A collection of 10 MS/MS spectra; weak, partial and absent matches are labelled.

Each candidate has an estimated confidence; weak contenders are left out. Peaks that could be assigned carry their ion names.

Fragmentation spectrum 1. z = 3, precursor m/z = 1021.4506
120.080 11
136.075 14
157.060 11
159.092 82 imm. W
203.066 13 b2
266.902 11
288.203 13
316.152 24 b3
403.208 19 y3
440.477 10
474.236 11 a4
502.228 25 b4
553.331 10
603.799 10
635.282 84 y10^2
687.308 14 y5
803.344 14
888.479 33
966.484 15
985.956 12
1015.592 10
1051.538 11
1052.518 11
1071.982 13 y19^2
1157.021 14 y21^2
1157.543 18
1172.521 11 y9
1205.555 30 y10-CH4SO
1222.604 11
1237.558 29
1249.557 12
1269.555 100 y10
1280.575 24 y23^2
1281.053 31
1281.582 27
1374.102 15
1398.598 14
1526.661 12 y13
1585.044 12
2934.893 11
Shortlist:
1. SDLWSC[Carbamidomethyl]GITAIEMAEGAPPLC[Carbamidomethyl]DM[Oxidation]HPMR at M+1	likely, 80%
2. SDLWSC[Carbamidomethyl]GITAIEMAEGAPPLC[Carbamidomethyl]DMHPM[Oxidation]R at M+1	long shot, 5%
Same sequence; the site is what is uncertain.

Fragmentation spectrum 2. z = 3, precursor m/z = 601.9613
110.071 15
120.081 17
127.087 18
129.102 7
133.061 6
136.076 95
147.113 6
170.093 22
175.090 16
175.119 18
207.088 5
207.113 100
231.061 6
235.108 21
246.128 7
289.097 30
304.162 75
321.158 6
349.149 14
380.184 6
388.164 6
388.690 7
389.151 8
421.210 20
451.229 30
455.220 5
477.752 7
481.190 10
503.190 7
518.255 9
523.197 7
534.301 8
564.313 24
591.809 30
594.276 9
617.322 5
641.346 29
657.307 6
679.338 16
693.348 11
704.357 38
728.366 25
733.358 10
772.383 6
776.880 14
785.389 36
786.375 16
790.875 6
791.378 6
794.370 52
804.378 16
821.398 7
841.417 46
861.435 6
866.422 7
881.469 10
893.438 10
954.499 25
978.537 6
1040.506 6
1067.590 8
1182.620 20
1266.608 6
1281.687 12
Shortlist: no peptide assigned

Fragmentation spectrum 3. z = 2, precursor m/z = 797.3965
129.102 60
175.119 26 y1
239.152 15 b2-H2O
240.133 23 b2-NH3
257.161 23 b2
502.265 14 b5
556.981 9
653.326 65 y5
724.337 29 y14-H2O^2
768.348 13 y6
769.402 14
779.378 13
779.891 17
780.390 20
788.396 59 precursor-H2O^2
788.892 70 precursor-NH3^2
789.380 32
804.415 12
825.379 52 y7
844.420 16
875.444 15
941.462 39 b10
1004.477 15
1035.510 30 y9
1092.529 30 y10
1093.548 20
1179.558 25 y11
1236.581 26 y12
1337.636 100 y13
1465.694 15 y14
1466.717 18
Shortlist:
1. KQTGSGPLGN[Deamidated]SYVER	near certain, 99%
Formula: C67H108N20O25; Backbone bonds with an ion: 10 of 14

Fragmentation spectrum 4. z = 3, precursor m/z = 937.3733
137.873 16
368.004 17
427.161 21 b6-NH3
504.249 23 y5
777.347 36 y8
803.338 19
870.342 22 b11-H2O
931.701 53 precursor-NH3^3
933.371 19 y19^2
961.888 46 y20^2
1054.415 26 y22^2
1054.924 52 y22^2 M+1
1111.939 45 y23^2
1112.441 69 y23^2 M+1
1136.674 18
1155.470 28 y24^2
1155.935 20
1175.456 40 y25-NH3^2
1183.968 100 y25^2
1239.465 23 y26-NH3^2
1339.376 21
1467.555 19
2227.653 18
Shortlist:
1. GSGGGQGSN[Deamidated]GQGSSSHSSGGNQC[Carbamidomethyl]SGEGQGSR	likely, 80%
2. GSGGGQGSNGQ[Deamidated]GSSSHSSGGNQC[Carbamidomethyl]SGEGQGSR	long shot, 10%
Same sequence; the site is what is uncertain.

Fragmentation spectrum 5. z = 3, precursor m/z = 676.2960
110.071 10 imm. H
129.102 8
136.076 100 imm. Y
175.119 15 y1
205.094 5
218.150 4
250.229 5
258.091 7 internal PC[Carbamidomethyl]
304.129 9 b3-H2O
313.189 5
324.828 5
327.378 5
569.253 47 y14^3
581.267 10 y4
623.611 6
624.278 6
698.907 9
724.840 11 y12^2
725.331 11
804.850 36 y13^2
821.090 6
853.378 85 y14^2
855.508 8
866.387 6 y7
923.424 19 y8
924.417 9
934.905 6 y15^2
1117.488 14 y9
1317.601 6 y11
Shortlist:
1. ASYPC[Carbamidomethyl]MSLH[Carbamidomethyl]GGIDQYDR	likely, 70%
2. none of these	long shot, 30%

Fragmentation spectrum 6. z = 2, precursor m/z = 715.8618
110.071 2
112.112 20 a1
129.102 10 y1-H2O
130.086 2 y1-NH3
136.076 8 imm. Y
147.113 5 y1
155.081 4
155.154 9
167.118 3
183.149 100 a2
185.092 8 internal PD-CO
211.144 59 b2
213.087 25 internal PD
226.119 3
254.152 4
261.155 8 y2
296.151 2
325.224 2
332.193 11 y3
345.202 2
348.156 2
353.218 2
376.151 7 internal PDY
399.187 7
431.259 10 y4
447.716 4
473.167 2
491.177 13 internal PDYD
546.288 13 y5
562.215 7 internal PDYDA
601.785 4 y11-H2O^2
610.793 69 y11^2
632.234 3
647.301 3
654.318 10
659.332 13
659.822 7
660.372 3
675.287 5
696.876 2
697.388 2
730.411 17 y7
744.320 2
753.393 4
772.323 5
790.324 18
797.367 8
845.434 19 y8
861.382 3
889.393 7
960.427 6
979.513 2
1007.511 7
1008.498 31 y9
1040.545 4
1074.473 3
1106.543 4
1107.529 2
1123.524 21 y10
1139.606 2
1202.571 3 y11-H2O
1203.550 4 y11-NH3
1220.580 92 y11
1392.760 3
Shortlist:
1. [Delta:H(2)C(2)]-LAPDYDALDVANK	likely, 65%
2. none of these	long shot, 35%

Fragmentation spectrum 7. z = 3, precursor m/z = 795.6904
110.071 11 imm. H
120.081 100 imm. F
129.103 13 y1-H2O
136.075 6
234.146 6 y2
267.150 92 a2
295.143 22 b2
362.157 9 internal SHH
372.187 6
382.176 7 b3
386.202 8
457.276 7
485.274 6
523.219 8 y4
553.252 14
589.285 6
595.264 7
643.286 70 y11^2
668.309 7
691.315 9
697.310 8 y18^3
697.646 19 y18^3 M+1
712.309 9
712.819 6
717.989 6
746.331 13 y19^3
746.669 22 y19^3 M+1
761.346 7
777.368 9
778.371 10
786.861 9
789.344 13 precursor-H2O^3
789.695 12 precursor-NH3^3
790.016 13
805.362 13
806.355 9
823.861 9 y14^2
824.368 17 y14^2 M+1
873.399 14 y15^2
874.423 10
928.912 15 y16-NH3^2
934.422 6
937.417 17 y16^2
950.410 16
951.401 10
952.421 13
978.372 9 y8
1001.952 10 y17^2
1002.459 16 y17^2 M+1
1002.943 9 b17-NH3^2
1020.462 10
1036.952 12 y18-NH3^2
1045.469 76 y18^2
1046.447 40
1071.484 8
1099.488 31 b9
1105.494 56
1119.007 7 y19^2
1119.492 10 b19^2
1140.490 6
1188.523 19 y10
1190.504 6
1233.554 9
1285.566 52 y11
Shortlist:
1. FFSEQVSHHPPISAC[Carbamidomethyl]HC[Carbamidomethyl]ESK at M+1	near certain, 99%
Formula: C103H150N30O32S2; Backbone bonds with an ion: 12 of 19

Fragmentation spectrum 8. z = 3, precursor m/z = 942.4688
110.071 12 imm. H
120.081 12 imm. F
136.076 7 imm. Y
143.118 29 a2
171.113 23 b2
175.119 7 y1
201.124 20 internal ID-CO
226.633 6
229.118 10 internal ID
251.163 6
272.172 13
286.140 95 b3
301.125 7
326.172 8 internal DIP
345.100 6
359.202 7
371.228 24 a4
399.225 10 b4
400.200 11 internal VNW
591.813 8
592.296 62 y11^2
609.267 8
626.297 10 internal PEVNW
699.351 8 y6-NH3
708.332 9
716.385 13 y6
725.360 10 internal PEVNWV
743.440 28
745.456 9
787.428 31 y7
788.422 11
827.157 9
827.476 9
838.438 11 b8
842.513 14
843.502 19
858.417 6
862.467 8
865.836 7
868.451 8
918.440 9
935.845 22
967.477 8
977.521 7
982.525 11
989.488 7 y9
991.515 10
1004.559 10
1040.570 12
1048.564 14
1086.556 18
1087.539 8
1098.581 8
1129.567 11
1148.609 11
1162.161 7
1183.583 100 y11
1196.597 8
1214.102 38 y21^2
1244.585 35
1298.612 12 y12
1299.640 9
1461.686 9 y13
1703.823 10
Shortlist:
1. GIDIPEVNWVLQYDPPSN[Deamidated]ASAFVHR	very likely, 85%
2. none of these	long shot, 15%
Formula: C129H189N33O39; Backbone bonds with an ion: 11 of 24

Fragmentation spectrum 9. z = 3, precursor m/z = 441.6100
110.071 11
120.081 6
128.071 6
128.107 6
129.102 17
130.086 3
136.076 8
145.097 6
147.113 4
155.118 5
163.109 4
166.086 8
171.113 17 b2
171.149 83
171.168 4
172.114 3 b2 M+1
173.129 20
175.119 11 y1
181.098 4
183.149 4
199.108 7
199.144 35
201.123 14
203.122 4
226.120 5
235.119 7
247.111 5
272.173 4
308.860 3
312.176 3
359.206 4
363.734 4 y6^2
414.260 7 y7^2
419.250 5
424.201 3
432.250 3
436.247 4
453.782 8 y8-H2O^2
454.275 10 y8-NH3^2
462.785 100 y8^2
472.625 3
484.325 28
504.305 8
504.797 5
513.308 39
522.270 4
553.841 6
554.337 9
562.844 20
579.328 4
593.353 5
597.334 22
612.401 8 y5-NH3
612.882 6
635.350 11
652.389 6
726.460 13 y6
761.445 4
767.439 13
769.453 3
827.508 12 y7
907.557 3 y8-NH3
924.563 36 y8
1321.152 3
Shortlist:
1. AVLNPTPIKRGR at M+1	likely, 65%
2. none of these	long shot, 35%

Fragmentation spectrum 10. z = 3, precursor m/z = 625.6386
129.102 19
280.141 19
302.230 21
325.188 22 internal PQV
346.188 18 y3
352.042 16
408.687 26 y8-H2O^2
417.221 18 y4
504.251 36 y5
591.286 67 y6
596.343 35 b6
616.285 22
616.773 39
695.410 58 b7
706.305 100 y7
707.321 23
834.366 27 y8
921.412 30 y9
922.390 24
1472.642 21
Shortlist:
1. TPQVIGVMQSQN[Deamidated]SSAGNR	near certain, 98%
Formula: C75H127N25O29S; Backbone bonds with an ion: 9 of 17

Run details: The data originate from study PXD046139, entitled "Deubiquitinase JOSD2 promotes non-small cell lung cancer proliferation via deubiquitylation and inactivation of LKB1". This sample is of Homo sapiens origin. 293FT/293T cells expressing JOSD2-HA or JOSD2-SBP (or vector); NP40/RIPA lysis; HA-bead or streptavidin pull-down; on-bead trypsin digestion; LC-MS/MS on a Q Exactive Plus. Experimental condition: material: cell lysate affinity pull-down. The proteins were cleaved with trypsin. Spectra from Q Exactive Plus, fragmentation method HCD.